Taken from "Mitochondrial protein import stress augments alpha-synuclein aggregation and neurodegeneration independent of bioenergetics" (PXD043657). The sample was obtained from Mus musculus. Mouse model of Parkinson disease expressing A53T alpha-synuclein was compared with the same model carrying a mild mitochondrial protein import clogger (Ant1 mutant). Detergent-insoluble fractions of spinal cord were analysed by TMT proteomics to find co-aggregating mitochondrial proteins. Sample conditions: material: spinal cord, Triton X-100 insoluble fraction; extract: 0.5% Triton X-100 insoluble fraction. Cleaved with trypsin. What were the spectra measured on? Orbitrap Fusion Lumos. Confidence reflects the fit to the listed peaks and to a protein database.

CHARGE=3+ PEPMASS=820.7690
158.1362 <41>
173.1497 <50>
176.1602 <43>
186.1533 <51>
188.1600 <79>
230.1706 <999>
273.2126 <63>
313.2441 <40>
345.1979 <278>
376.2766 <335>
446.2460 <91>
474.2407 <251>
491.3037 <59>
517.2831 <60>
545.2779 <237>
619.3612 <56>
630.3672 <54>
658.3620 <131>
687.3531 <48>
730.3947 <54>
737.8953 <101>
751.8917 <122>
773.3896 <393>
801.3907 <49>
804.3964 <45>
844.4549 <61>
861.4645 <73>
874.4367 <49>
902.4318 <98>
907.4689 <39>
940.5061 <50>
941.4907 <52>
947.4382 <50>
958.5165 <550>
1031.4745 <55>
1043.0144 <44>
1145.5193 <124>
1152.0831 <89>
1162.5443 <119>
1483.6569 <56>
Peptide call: [TMT6plex]-DEALDEENK[TMT6plex]PGGQQDK[TMT6plex] - 0.99
PTMs: a TMT 6/10/11-plex tag on the N-terminus, a TMT 6/10/11-plex tag on K9 and a TMT 6/10/11-plex tag on K16; Calculated monoisotopic mass: 2459.2748 Da; Precursor error: +4.2 ppm; Bonds covered: 13 of 15; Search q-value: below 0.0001; Observed mass: 2459.285 Da
Interpreted peaks: intact tag 230.1706; b1 345.1979; y1 376.2766; a2 446.2460; b2 474.2407; y2 491.3037; a3 517.2831; b3 545.2779; y3 619.3612; a4 630.3672; b4 658.3620; y4-NH3 730.3947; b9^2+ 751.8917; b5 773.3896; y11^2+ 844.4549; y6 861.4645; a6 874.4367; b6 902.4318; y7-H2O 940.5061; y7-NH3 941.4907; y7 958.5165; b7 1031.4745; b15^2+ 1043.0144; b8 1145.5193